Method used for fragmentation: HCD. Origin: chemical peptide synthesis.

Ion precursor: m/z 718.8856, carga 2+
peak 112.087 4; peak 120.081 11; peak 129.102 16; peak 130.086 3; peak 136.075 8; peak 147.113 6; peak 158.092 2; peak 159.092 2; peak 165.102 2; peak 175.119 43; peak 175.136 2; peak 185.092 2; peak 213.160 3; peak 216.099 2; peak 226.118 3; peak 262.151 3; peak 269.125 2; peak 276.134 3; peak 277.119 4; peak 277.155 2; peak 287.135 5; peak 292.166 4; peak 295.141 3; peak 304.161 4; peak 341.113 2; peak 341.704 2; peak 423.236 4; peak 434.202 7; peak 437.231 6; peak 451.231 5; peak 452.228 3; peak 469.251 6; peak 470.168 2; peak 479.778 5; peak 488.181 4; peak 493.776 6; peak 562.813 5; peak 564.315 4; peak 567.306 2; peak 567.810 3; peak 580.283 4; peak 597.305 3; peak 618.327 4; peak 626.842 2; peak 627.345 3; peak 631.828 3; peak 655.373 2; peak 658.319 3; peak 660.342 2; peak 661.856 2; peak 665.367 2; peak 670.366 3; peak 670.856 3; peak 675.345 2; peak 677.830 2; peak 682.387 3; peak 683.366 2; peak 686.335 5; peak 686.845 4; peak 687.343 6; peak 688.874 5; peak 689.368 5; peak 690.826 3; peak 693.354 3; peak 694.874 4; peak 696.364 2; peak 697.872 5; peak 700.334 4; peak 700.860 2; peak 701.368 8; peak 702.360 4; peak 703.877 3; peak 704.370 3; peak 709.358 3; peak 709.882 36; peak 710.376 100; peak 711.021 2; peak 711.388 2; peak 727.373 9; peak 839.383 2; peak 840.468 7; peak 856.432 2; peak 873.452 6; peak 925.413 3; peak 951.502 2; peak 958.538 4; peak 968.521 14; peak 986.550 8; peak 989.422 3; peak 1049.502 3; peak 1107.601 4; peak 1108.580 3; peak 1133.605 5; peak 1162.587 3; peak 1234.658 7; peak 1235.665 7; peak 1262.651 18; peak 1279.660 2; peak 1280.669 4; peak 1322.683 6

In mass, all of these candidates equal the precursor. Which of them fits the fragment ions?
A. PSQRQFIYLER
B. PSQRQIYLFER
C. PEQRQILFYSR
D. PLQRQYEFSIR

B, peptide PSQRQIYLFER. In terms of matched b and y ions, the counts are 14 for A, 21 for B, 5 for C and 4 for D.

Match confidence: near certain
Identified fragments:
- y1, 175.119
- y2, 304.161
- y3, 451.231
- y4, 564.315
- y5, 727.373
- y6, 840.468
- y7, 968.521
- y8^2+, 562.813
- y9^2+, 626.842
- y10^2+, 670.366
- b2, 185.092
- b4, 469.251
- b5, 597.305
- b7, 873.452
- b7^2+, 437.231
- b8, 986.550
- b8^2+, 493.776
- b9, 1133.605
- b9^2+, 567.306
- b10, 1262.651
- b10^2+, 631.828
- y1-17, 158.092
- y2-17, 287.135
- y3-17, 434.202
- y5-18, 709.358
- y7-17, 951.502
- y8-17, 1107.601
- y9-18, 1234.658
- y9-17, 1235.665
- y9-17^2+, 618.327
- y10-17, 1322.683
- y10-17^2+, 661.856
- b3-18, 295.141
- b4-17, 452.228
- b5-17, 580.283
- b6-17, 693.354
- b7-17, 856.432
- parent-18^2+, 709.882
- parent-17^2+, 710.376
- internal SQ, 216.099
- internal FE, 277.119
- internal IY, 277.155
- R-17 immonium, 112.087
- F immonium, 120.081
- Y immonium, 136.075
- y9^2+ isotope, 627.345